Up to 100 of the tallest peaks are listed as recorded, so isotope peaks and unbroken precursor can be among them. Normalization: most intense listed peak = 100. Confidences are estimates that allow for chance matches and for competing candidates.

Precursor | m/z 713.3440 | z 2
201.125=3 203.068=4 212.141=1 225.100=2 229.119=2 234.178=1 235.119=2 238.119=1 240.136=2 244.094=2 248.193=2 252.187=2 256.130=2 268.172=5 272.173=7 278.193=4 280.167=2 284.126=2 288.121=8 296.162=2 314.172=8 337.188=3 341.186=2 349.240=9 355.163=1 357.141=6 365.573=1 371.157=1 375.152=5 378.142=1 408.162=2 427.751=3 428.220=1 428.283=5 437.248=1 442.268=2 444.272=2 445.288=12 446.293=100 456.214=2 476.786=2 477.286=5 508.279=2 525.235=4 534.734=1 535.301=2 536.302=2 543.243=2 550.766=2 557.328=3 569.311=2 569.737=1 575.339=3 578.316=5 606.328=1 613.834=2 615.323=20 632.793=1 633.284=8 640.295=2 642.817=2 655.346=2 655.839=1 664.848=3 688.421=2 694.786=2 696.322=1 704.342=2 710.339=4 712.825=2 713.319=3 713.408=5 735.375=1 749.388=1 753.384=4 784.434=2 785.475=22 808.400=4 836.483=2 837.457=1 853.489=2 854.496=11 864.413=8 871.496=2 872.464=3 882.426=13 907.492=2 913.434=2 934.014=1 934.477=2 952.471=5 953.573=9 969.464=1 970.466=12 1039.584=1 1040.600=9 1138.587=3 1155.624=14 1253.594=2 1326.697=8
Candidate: TADSVS(ph)PLEPPTK(+4) (very strong)
Mods: phosphorylation on S6 and a SILAC label on K13 | Elemental formula: C58H93[2H]4N14O25P | Error: -0.2 ppm | Backbone bonds with an ion: 10 of 12 | Organism: Homo sapiens | Observed mass: 1424.673 Da
Marked peaks:
int DS	203.068
y2-H2O	234.178
y2	252.187
b3	288.121
int PPT	296.162
y3	349.240
b4-H2O	357.141
b4	375.152
int S(ph)PL	378.142
y8-H3PO4++	427.751
y4-H2O	428.283
int PLEP	437.248
y4	446.293
b5-H2O	456.214
y9-H3PO4++	477.286
b6-H3PO4	543.243
y5-H2O	557.328
y5	575.339
y11-H3PO4++	578.316
y12-H3PO4++	613.834
b7-H3PO4	640.295
y6	688.421
prec-H2O++	704.342
b8-H3PO4	753.384
y7	785.475
y8-H3PO4	854.496
b9-H3PO4	882.426
y8	952.471
y9-H3PO4	953.573
y10-H3PO4	1040.600
y10	1138.587
y11-H3PO4	1155.624
y11	1253.594

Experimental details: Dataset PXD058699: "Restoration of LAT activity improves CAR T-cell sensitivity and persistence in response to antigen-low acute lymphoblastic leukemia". The sample was prepared from Homo sapiens. Protein cleavage by trypsin. Measured on Q Exactive HF-X. The peak lists were processed by MaxQuant, which moves fragments of known charge to their 1+ m/z.